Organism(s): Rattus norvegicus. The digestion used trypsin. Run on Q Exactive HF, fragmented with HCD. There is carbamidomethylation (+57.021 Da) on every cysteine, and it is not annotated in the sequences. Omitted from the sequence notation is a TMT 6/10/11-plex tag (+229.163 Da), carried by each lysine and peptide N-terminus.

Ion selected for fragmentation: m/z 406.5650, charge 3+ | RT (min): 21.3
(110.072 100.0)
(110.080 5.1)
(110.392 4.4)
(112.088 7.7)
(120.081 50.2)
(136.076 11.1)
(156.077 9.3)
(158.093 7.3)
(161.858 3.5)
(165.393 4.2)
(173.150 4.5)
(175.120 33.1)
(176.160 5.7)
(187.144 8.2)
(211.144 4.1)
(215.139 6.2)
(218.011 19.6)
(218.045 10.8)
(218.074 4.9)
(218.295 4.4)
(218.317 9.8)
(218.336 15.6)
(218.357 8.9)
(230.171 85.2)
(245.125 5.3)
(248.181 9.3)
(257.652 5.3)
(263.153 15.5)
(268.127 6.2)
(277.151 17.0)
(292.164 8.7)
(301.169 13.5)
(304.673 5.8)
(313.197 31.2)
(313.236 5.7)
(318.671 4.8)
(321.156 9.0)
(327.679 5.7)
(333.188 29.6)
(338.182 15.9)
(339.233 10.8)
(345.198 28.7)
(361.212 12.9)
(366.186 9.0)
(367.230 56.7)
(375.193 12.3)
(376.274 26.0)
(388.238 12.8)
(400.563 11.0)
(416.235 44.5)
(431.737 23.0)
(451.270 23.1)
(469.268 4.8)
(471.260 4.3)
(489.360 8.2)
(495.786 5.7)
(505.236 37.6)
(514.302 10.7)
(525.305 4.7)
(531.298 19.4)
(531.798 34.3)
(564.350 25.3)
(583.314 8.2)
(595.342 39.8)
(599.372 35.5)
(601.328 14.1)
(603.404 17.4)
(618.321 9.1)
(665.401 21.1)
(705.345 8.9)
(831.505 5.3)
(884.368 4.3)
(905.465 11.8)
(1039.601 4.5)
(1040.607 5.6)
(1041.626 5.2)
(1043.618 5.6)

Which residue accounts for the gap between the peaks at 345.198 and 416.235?
The match is alanine (A): gap 71.037, residue mass 71.037.

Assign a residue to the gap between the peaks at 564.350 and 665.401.
They sit 101.051 apart, and that matches threonine (T) (residue mass 101.048).

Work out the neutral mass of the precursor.
1216.673 Da; that is (m/z − 1.00728) times 3.

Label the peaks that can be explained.
110.072 -> Imm-H, 230.171 -> intact tag, 416.235 -> b2, 175.120 -> y1, 345.198 -> b1, 564.350 -> y4, 451.270 -> y3, 665.401 -> y5, 277.151 -> b3^2, 338.182 -> y2, 388.238 -> a2, 136.076 -> Imm-Y, 400.563 -> parent-H2O^3, 321.156 -> y2-NH3, 112.088 -> Imm-R-NH3, 158.093 -> y1-NH3, 327.679 -> b4^2, 318.671 -> b4-H2O^2, 525.305 -> a3

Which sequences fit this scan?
{"DAHTLIYR": 0.90}
Likely interfering peptide: HFSIGDASR (3+), giving 333.188 -> y3, 505.236 -> y5, 514.302 -> b2, 601.328 -> b3, 618.321 -> y6